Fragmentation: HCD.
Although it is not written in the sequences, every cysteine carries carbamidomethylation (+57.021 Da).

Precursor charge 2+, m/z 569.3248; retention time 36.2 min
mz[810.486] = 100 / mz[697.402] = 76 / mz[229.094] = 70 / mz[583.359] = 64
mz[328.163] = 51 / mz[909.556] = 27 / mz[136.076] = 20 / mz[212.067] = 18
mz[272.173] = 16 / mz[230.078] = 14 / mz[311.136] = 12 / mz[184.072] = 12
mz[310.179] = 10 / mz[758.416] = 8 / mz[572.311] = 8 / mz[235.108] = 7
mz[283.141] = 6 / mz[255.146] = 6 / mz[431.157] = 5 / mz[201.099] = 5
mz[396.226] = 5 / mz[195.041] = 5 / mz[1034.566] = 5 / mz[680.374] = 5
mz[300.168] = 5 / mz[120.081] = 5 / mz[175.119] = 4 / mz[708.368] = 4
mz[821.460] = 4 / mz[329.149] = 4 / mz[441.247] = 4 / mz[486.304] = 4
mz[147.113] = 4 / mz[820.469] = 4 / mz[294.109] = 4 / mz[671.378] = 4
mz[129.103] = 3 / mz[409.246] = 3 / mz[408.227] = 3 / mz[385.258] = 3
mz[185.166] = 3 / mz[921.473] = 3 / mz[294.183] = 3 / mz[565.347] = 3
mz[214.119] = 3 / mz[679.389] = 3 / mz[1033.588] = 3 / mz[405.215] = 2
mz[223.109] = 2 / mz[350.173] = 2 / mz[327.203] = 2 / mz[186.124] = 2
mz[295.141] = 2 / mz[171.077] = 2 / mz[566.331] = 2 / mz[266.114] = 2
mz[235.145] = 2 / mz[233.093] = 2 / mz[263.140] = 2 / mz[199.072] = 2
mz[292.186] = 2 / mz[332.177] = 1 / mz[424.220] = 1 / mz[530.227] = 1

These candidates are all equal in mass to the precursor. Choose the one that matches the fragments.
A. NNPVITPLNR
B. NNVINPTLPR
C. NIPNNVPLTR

B = NNVINPTLPR.

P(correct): 99%
Annotated peaks:
810.486	y7
697.402	y6
229.094	b2
583.359	y5
328.163	b3
909.556	y8
212.067	b2-NH3
272.173	y2
311.136	b3-NH3
255.146	y2-NH3
201.099	a2
680.374	y6-NH3
300.168	a3
175.119	y1
441.247	b4
486.304	y4
409.246	PTLP internal
385.258	y3
565.347	y5-H2O
214.119	NV internal
679.389	y6-H2O
327.203	NVI internal
186.124	NV-CO internal
566.331	y5-NH3
292.186	y5++
424.220	b4-NH3